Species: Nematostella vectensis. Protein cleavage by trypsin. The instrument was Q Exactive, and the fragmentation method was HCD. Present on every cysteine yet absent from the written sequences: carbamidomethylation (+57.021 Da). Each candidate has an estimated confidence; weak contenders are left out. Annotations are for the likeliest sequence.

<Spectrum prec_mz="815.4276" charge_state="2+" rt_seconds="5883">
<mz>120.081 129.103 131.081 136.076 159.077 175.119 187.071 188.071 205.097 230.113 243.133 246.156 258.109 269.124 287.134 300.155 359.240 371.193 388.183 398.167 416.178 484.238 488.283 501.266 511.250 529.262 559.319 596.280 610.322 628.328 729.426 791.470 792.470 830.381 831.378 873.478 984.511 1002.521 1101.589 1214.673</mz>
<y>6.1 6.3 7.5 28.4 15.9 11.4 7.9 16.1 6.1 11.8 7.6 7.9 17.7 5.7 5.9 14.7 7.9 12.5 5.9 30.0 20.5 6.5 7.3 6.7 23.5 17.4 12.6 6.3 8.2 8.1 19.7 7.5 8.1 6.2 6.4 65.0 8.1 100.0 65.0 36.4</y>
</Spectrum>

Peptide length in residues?
Number of residues: 17.

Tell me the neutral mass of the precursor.
The m/z less the proton mass (1.00728), all multiplied by 2, is 1628.841 Da.

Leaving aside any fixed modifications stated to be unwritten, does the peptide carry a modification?
None to report.

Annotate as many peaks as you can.
a2	131.081
b2	159.077
y1	175.119
GE internal	187.071
b3	230.113
EL internal	243.133
y2	246.156
AGE internal	258.109
b4-H2O	269.124
b4	287.134
GEL internal	300.155
y3	359.240
AGEL internal	371.193
a5	388.183
b5-H2O	398.167
b5	416.178
y4	488.283
a6	501.266
b6-H2O	511.250
b6	529.262
y5	559.319
b7-H2O	610.322
b7	628.328
y7	729.426
y9	873.478
y10-H2O	984.511
y10	1002.521
y11	1101.589
y12	1214.673

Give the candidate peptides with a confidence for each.
SAAGELVEGSGLAELAR
Match probability: 99%
Runners-up: n/a

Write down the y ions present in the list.
y1, y2, y3, y4, y5, y7, y9, y10, y11 and y12.

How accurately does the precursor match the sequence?
The theoretical value, m/z 815.4258, yields a relative error of +2.3 ppm.

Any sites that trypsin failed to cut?
None were missed.

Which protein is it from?
Uncharacterized protein (NEMVEDRAFT_v1g173776, A7SSA9), residues 109 to 125.